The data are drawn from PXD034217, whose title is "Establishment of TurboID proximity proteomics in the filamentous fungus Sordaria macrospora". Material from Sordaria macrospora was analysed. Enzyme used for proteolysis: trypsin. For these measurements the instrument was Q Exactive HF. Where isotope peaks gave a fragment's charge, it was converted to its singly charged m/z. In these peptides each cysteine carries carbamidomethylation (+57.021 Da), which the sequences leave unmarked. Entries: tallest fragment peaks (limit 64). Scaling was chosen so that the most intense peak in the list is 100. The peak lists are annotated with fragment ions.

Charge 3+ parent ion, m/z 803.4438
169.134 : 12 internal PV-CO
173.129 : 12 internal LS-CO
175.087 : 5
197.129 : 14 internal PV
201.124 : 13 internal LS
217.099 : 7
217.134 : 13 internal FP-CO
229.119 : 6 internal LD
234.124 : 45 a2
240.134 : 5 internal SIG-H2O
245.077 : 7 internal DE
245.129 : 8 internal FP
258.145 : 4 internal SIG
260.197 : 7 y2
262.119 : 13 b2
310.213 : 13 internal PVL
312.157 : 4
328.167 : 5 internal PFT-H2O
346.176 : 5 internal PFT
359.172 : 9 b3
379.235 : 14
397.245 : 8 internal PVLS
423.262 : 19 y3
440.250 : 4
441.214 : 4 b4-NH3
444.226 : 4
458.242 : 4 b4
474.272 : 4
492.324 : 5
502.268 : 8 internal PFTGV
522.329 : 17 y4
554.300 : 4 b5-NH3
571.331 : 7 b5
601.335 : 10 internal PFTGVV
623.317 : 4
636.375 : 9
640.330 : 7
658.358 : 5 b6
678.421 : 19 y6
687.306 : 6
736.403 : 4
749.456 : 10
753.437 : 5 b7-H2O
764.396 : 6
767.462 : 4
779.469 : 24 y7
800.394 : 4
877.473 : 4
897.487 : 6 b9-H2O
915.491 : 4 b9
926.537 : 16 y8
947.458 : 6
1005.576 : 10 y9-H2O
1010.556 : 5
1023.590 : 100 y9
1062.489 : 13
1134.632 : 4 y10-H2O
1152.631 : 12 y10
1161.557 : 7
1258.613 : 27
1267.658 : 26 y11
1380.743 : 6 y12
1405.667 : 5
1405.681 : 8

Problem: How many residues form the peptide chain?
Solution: 22 amino acid residues.

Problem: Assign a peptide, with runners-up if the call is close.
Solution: NFPVLSIGSLLDEPFTGVVYLK - 0.99

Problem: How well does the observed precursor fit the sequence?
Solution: Compared with the calculated m/z (803.4419), the error amounts to +2.4 ppm.

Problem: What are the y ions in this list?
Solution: y2, y3, y4, y6, y7, y8, y9, y10, y11 and y12.

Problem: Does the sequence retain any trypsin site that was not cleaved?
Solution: It has none.